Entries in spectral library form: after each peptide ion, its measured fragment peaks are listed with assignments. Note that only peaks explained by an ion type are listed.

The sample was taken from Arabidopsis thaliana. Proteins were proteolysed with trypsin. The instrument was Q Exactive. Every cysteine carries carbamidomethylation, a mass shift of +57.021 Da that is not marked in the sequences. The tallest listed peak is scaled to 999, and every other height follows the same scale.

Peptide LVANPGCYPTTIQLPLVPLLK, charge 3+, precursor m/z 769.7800
129.103,52 y1-H2O
136.076,73 imm. Y
147.114,51 y1
183.150,139 internal LP-CO
185.166,219 a2
186.088,38 internal AN
187.145,67 y3++
197.130,48 internal VP
211.145,308 internal LP
213.161,215 b2
214.156,66 internal IQ-CO
215.140,44 internal TI
242.150,112 internal IQ
260.198,133 y2
284.198,76 b3
310.214,145 internal PLV
315.113,74 internal PGC
324.230,140 internal LPL
343.199,30 internal TIQ
373.283,28 y3
390.275,193 y7++
398.242,122 b4
407.268,35 internal PLVP
423.299,39 internal LPLV
470.336,999 y4
478.179,80 internal PGCY
520.352,58 internal PLVPL
541.301,61 internal PTTIQ
569.406,125 y5
633.438,94 internal PLVPLL
654.386,31 internal PTTIQL
682.490,60 y6
695.319,52 b7-NH3
712.348,71 b7
779.543,847 y7
858.386,87 b8-NH3
875.413,199 b8
892.628,158 y8
1003.669,53 y9-NH3
1020.687,93 y9
1055.504,31 b10-H2O
1156.550,97 b11-H2O
1174.562,68 b11
1287.653,28 b12
Certainty: 99%

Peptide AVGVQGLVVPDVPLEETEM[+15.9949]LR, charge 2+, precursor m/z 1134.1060
143.119,44 a2
171.114,58 b2
175.120,75 y1
228.135,148 b3
270.182,66 internal GLV
285.158,91 internal GVQ
299.173,120 internal QGL
299.210,119 a4
327.204,122 b4
384.228,69 internal VGVQ
427.268,88 a5
438.235,56 b5-NH3
455.263,150 b5
512.283,50 b6
597.376,115 a7
607.362,66 b7-H2O
608.347,80 b7-NH3
625.370,279 b7
665.331,48 y5
696.447,85 a8
706.433,80 b8-H2O
724.442,282 b8
794.372,49 y6
823.514,81 b9
1069.559,132 y9-CH4SO
1168.631,163 y10-CH4SO
1232.626,198 y10
1347.660,48 y11
1380.708,784 y12-CH4SO
1427.694,43 y12-NH3
1444.707,999 y12
1479.779,230 y13-CH4SO
1543.775,313 y13
1578.849,154 y14-CH4SO
1642.844,188 y14
1748.960,68 y16-CH4SO
1812.962,81 y16
Certainty: 99%

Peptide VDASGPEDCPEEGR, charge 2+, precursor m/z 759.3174
127.087,42 internal GP-CO
155.082,70 internal GP
158.093,57 y1-NH3
159.078,28 internal AS
175.120,461 y1
187.108,94 a2
199.109,40 internal PE-CO
215.104,413 b2
227.102,83 internal PE
232.142,199 y2
284.125,67 internal GPE
286.141,156 b3
331.127,40 internal DASG
342.130,82 internal PED
355.163,57 b4-H2O
361.190,131 y3
373.175,55 b4
399.155,49 internal GPED
490.231,46 y4
535.718,56 y9-H2O++
544.723,403 y9++
573.231,142 y10++
587.289,999 y5
616.754,50 y11++
747.313,543 y6
862.342,330 y7
973.383,53 y8-H2O
991.388,135 y8
1088.435,532 y9
1145.458,490 y10
1232.494,243 y11
1303.521,90 y12
Certainty: 99%

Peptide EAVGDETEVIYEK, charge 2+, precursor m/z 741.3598
129.103,368 y1-H2O
130.088,169 y1-NH3
136.077,215 imm. Y
143.118,162 internal AV-CO
147.113,315 y1
157.098,103 internal VG
171.114,87 internal AV
173.093,547 a2
183.078,333 b2-H2O
201.088,999 b2
228.136,55 internal AVG
258.146,167 y2-H2O
272.126,251 internal VGD
276.157,212 y2
282.146,224 b3-H2O
330.168,54 internal TEV
439.222,796 y3
454.197,103 b5-H2O
552.307,509 y4
651.378,252 y5
780.413,192 y6
881.465,292 y7
992.500,49 y8-H2O
1010.511,213 y8
1125.545,184 y9
1182.560,967 y10
1281.618,111 y11
Certainty: 99%